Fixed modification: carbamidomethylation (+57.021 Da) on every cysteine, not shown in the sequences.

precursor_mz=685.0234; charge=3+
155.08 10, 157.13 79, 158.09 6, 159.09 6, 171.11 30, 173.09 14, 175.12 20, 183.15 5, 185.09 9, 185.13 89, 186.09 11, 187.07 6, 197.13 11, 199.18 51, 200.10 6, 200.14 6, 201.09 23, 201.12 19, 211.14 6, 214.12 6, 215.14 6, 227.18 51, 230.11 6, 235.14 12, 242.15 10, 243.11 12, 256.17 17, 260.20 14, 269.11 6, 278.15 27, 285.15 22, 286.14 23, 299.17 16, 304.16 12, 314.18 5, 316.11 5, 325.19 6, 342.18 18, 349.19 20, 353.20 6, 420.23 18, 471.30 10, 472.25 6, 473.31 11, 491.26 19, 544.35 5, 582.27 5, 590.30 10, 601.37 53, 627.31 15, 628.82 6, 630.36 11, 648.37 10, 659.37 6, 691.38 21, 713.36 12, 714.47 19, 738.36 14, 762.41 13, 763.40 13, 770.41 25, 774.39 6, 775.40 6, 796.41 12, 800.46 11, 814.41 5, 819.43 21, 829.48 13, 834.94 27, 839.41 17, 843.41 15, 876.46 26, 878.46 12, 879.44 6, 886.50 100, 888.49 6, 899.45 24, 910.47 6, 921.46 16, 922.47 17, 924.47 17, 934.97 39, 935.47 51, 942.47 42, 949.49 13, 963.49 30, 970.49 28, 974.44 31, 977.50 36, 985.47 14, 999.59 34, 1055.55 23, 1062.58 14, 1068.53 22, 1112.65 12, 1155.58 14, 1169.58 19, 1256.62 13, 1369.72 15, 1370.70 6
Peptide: unknown
Measured neutral mass: 2052.048 Da

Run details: Organisms in this study: Alteromonas macleodii and Ruegeria pomeroyi DSS-3. Experimental condition: strain: DSS-3; material: cells; medium: acetate. Peptides were generated by digestion with trypsin. The measurements were made on Orbitrap Fusion.